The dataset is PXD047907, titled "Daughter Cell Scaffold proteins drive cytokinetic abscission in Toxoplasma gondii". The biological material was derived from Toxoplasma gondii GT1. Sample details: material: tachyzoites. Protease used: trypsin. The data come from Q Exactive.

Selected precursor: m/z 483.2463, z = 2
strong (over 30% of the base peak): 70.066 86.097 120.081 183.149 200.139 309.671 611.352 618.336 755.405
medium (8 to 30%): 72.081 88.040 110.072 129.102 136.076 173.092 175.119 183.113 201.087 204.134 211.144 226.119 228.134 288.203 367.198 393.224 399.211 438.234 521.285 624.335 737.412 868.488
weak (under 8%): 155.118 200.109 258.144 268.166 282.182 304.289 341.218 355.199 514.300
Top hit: EAFPQFAR (very strong)
Modifications: none | Chemical formula: C45H64N12O12 | Error: +1.4 ppm | Intensity explained: 35% | Bond coverage: 5 of 7 | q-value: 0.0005 | Protein: Ubiquitin carboxyl-terminal hydrolase (TGGT1_311090, A0A125YG09) | Protein positions: 199-206 | Protein's organism: Toxoplasma gondii | Precursor neutral mass: 964.478 Da
Fragment matches:
| m/z | ion |
|---|---|
| 175.119 | y1 |
| 393.224 | y3 |
| 521.285 | y4 |
| 618.336 | y5 |
| 309.671 | y5++ |
| 201.087 | b2 |
| 173.092 | a2 |
| 70.066 | imm P |
| 120.081 | imm F |